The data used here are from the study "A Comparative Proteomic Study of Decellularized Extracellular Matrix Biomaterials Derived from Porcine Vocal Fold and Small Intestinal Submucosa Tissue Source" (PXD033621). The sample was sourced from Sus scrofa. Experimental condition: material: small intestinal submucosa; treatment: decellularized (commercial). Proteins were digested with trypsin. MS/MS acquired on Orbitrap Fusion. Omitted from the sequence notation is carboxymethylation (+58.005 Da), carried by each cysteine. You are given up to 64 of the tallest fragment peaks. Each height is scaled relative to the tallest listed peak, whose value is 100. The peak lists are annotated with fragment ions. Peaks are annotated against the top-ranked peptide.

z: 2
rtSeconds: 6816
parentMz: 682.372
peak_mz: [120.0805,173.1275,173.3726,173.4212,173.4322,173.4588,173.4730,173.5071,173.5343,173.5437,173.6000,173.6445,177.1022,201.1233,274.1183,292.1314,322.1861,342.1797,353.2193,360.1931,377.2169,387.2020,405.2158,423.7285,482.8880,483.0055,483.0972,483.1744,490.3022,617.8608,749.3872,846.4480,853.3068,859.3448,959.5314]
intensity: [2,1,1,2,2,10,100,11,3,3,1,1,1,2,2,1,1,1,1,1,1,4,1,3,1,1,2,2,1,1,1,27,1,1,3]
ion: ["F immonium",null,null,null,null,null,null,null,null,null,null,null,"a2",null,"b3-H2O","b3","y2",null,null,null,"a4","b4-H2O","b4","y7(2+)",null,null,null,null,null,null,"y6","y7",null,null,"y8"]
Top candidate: GFSLLPGLQEFR (highly likely, 90%)
Formula: C64H98N16O17
Calculated mass: 1362.7296 Da
Share of listed intensity explained: 24%
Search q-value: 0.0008
Precursor neutral mass: 1362.729 Da